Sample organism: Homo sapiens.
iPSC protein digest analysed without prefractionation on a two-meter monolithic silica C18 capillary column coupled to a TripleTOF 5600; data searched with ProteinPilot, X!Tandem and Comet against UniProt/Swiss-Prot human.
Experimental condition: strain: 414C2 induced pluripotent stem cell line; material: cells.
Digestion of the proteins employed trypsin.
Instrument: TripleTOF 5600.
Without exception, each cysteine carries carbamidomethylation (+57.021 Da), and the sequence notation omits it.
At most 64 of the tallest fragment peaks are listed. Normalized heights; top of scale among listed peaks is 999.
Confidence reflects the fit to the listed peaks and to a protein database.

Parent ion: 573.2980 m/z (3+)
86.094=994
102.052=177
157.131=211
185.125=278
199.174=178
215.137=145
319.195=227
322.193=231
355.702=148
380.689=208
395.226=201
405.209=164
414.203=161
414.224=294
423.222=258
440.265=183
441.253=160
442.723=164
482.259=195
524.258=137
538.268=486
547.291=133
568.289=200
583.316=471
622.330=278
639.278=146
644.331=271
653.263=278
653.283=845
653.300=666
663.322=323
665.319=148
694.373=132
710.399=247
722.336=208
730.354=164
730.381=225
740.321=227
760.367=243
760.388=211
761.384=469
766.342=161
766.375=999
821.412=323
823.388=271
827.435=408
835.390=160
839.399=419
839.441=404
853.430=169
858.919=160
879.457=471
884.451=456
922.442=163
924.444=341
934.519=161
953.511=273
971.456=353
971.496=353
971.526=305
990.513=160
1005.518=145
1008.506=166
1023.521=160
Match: QPTLQAAELIDSEFR (confidence 90%)
Modifications: none
Formula: C75H120N20O26
Calculated mass: 1716.8683 Da
Mass error: +2.3 ppm
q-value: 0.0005
From protein: TATA-binding protein-associated factor 172 (BTAF1, O14981)
Location: 187-201
Neutral mass: 1716.872 Da
Order not shown by the fragments: Q1-A7, S12-E13, F14-R15
Peak annotations:
immonium L/I: 86.094
y2: 322.193
b4-NH3: 423.222
y4: 538.268
b6-NH3: 622.330
y5: 653.283
b7: 710.399
y6: 766.375
b8-H2O: 821.412
b8: 839.441
y7: 879.457
b9-H2O: 934.519
y8-H2O: 990.513
y8: 1008.506